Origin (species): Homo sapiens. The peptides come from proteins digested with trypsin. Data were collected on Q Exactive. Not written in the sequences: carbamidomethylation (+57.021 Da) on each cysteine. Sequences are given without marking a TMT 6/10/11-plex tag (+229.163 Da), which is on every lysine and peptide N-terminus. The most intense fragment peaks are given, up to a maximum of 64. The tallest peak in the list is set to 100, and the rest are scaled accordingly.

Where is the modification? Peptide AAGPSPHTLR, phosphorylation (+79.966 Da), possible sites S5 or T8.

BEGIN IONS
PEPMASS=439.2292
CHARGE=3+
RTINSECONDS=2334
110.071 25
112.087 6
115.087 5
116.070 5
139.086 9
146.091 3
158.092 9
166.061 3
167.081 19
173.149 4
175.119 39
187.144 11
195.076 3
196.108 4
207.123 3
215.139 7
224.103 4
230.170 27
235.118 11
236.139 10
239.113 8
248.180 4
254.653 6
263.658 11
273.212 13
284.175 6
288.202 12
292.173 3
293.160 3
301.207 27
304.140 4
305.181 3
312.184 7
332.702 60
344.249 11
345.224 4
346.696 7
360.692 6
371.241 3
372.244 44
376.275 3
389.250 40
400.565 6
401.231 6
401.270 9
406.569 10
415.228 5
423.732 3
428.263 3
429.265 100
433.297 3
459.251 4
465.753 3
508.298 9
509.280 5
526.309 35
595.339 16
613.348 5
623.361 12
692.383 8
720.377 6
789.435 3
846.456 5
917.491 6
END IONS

On the basis of y4++ at 263.658, y3 at 389.250 and y5 at 623.361, the site that fits is S5, not T8. The modification is located at S5, i.e. AAGPS(ph)PHTLR.

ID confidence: 99%
Explained peaks:
ion	m/z
b3	429.265
b2	372.244
y3	389.250
y1	175.119
b1	301.207
cleaved tag	230.170
imm. H	110.071
b5-H3PO4	595.339
a1	273.212
y5	623.361
y2	288.202
internal PH	235.118
internal TL-CO	187.144
a2	344.249
y4++	263.658
parent-H3PO4+++	406.569
y4-H2O	508.298
a3	401.270
y1-NH3	158.092
internal HT	239.113
y6-H3PO4++	346.696
y5++	312.184
internal TL	215.139
y4-H2O++	254.653
y9-H3PO4	917.491
imm. R-NH3	112.087
b7-H3PO4++	415.228
y8-H3PO4	846.456
y4-NH3	509.280
y9-H3PO4++	459.251
y7-H3PO4	789.435
y3-H2O	371.241
b8-H3PO4++	465.753
y8-H3PO4++	423.732
internal PH-CO	207.123